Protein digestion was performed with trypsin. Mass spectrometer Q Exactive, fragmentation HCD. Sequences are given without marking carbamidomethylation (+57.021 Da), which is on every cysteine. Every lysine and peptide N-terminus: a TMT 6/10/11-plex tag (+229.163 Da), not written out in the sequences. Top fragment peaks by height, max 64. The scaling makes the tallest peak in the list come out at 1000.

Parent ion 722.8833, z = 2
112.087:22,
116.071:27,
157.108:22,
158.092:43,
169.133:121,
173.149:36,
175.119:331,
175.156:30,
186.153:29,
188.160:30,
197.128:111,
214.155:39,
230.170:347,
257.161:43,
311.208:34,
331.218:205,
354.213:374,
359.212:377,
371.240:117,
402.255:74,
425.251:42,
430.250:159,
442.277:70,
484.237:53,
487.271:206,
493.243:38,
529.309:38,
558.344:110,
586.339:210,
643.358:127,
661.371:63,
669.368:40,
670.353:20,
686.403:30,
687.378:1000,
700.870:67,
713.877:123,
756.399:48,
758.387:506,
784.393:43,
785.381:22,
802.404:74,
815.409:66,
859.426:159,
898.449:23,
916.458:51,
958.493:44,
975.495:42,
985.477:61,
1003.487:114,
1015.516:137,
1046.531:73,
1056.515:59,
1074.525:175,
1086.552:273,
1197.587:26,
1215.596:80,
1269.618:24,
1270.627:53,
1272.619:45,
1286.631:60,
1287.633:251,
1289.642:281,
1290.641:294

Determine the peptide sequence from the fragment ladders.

The uncharged mass of the precursor at m/z 722.8833 (2+) is 1443.752 Da.

y ions, from the C-terminus, starting at water plus a proton (19.018):
y1 175.119: +156.101 = R
y3 371.240: +196.121 = a gap consistent with P + V
y4 442.277: +71.037 = A
y5 529.309: +87.032 = S
y7 687.378: +158.069 = a gap consistent with A + S, or G + T
y8 802.404: +115.026 = maybe D
y9 859.426: +57.022 = G
y10 958.493: +99.067 = V
y11 1015.516: +57.023 = G
y12 1086.552: +71.036 = A
Last y ion to whole peptide (MH+): 358.21 = E with the terminal +229.16

b ions read from the N-terminal end; the starting point is a proton (1.007):
b1 359.212: +358.205 = E with the terminal +229.16
b2 430.250: +71.038 = A
b3 487.271: +57.021 = G
b4 586.339: +99.068 = V
b5 643.358: +57.019 = G
b6 758.387: +115.029 = maybe D
b7 815.409: +57.022 = G
b8 916.458: +101.049 = T
b9 1003.487: +87.029 = S
b10 1074.525: +71.038 = A
Step from the last b ion to MH+ less water: 352.22 = an open gap

What the steps support is EAGVG[115.029 Da]GTSA[196.121 Da]R; they leave the rest open.

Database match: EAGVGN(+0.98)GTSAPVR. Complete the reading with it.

115.029 = N(+0.98) (calculated 115.027)
196.121 = PV (calculated 196.121)
The whole peptide comes to 1443.752 Da, against 1443.752 measured.

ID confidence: very strong, 99%
Fragment ions:
y1	175.12
y3	371.24
y4	442.28
y5	529.31
y7	687.38
y8	802.40
y9	859.43
y10	958.49
y11	1015.52
y12	1086.55
b1	359.21
b2	430.25
b3	487.27
b4	586.34
b5	643.36
b6	758.39
b7	815.41
b8	916.46
b9	1003.49
b10	1074.53
y1-H2O	157.11
y1-NH3	158.09
y2-NH3	257.16
y3-NH3	354.21
y4-NH3	425.25
y7-H2O	669.37
y7-NH3	670.35
y8-H2O	784.39
y8-NH3	785.38
b8-H2O	898.45
b9-H2O	985.48
b10-H2O	1056.52
a1	331.22
a2	402.26
a4	558.34
a9	975.50
a10	1046.53
p-H2O++	713.88
int(PV-CO)	169.13
int(PV)	197.13
imm R-NH3	112.09
whole tag	230.17